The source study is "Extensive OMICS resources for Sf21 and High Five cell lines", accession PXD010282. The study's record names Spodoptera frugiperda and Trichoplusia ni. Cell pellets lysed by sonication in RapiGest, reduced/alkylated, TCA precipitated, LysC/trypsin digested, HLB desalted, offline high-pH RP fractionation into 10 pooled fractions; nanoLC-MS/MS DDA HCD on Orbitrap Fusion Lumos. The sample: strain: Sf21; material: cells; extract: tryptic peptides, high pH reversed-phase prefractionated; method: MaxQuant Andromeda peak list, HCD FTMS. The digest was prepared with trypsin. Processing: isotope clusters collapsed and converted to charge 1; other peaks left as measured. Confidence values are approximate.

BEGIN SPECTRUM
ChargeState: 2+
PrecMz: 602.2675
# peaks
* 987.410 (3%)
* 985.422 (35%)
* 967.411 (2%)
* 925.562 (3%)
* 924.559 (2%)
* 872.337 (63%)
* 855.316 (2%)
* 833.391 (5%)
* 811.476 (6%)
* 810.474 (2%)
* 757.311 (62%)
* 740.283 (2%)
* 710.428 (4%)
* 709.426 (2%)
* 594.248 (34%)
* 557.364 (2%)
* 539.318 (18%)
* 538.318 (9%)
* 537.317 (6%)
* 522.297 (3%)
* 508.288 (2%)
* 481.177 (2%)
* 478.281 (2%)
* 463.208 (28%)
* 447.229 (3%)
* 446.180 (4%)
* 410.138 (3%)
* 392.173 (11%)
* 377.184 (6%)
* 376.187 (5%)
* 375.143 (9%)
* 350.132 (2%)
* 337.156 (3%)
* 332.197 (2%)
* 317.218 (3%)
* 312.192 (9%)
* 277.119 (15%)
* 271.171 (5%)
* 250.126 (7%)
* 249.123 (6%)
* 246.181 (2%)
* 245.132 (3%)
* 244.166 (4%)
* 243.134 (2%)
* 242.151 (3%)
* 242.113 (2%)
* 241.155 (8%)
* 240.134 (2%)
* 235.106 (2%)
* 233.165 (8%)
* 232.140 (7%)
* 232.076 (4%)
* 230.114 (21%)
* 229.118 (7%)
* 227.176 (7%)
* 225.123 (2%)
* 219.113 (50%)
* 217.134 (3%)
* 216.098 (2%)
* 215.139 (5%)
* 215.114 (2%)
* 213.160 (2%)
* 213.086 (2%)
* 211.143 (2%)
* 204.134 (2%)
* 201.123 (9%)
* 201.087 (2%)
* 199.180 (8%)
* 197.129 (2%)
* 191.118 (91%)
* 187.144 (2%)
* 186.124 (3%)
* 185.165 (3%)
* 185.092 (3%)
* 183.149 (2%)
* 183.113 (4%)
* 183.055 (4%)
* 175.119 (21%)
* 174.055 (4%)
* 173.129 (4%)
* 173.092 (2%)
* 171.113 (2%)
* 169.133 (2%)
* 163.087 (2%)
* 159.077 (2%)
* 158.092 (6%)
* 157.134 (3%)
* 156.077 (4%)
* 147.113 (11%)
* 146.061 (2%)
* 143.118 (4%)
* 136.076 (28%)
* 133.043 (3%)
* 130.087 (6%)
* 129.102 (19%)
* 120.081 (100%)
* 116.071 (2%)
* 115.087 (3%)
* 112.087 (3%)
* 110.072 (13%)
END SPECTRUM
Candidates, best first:
  AFLDYMAC[+57.0215]GR (confidence 0.99)
Mods: carbamidomethylation on C8 | Chemical formula: C52H78N14O15S2 | Error: -0.7 ppm | Explained intensity: 64% | Cleavages seen: 8 of 9 | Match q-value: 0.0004 | Stretches of unproven order: A1-F2
What each peak is: 112.087 immonium R-NH3 | 120.081 immonium F | 133.043 immonium C(cam) | 136.076 immonium Y | 158.092 y1-NH3 | 175.119 y1 | 191.118 a2 | 201.123 int. LD-CO | 215.114 y2-NH3 | 219.113 b2 | 229.118 int. LD | 232.076 int. AC[+57.0215] | 232.140 y2 | 332.197 b3 | 375.143 y3-NH3 | 376.187 int. FLD | 392.173 y3 | 410.138 int. DYM | 446.180 y4-NH3 | 463.208 y4 | 481.177 int. DYMA | 594.248 y5 | 740.283 y6-NH3 | 757.311 y6 | 855.316 y7-NH3 | 872.337 y7 | 967.411 y8-H2O | 985.422 y8